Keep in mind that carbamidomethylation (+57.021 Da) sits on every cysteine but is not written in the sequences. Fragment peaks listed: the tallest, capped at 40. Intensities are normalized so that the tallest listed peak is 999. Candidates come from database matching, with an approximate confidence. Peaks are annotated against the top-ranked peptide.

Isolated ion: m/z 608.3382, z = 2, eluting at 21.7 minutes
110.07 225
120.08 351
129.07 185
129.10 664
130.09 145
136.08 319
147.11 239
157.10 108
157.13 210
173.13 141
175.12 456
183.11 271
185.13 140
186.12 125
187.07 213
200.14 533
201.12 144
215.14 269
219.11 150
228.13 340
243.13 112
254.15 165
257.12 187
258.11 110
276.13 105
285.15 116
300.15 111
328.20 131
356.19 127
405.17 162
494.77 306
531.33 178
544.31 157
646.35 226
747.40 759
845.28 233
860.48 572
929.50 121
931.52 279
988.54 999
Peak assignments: 988.54 (y9+), 747.40 (y6+), 129.10 (internal VG-CO), 860.48 (y7+), 200.14 (a3+), 175.12 (y1+), 228.13 (b3+), 494.77 (y9++), 931.52 (y8+), 215.14 (internal LT), 646.35 (y5+), 157.13 (internal AL-CO), 129.07 (b2+), 531.33 (y4+), 544.31 (y10++), 185.13 (internal AL), 328.20 (a5+), 356.19 (b5+), 285.15 (b4+), 157.10 (internal VG)
Interpretation: GAVGALTDEVKR
Certainty: near certain, 99%
PTMs: none
Chemical formula: C51H90N16O18
Calculated mass: 1214.6619 Da
Precursor mass error: -0.0 ppm
Share of listed intensity explained: 65%
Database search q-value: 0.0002
Order not shown by the fragments: G1-A2, E9-K11

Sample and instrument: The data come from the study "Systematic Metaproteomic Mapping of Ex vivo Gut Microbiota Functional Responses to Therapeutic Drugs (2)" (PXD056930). Sample details: organism: human gut metagenome; material: feces (ex vivo cultured gut microbiota). The proteins underwent trypsin digestion. Run on Orbitrap Exploris 480, fragmented with HCD.